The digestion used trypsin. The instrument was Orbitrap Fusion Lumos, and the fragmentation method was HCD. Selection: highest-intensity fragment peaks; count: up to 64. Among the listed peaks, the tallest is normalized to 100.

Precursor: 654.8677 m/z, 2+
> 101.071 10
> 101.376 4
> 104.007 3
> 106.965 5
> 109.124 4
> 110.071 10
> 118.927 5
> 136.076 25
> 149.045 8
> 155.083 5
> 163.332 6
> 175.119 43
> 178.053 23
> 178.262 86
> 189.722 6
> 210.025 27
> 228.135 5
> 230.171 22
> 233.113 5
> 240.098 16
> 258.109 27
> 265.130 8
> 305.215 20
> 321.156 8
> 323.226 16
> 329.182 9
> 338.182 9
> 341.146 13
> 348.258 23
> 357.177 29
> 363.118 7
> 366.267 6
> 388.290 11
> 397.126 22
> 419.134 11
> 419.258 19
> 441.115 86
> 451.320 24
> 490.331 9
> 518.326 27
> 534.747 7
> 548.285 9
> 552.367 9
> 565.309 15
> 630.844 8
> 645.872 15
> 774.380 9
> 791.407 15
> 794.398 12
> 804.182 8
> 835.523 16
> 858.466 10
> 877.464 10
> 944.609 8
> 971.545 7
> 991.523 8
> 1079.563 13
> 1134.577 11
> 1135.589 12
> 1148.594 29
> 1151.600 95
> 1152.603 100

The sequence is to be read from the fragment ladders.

The 2+ precursor at m/z 654.8677 corresponds to a neutral mass of 1307.721 Da.

For the y series, read from the C-terminus and start from water plus a proton (19.018):
y1 175.119: +156.101 = R
y2 338.182: +163.063 = Y
y4 565.309: +227.127 = perhaps A + R, or L/I + N, or Q + V (order unknown)
y6 791.407: +226.098 = perhaps E + P (order unknown)
MH+ minus the last y ion: 517.32 = perhaps G + R, or N + V, after taking off the terminal +304.21 (order unknown)

We read the b series from the N-terminus, starting from a proton (1.007):
b1 419.258: +418.251 = N with the terminal +304.21
b2 518.326: +99.068 = V
b ion 858.466: +340.140 = a gap of unknown composition
b ion 971.545: +113.079 = L/I
From the last b ion to the whole peptide (MH+, less water): 319.17 = perhaps R + Y (order unknown)

Joining the ladders at b 858.466 and y 565.309: 114.04 = N

So far the sequence reads (tmtpro)-NV[226.098]NLYR, with masses in place of the unread parts. I and L are not distinguished.

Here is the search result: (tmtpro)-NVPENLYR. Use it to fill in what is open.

Gap 226.098 -> PE (226.095)
Peptide mass: 1307.716 Da (calculated).

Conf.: 0.99
Fragment ions: Y immonium = 136.076; y1 = 175.119; tag ion = 305.215; y2-17 = 321.156; y2 = 338.182; b1 = 419.258; a2 = 490.331; b2 = 518.326; y4-17 = 548.285; y4 = 565.309; y6-17 = 774.380; y6 = 791.407; b5 = 858.466; b6 = 971.545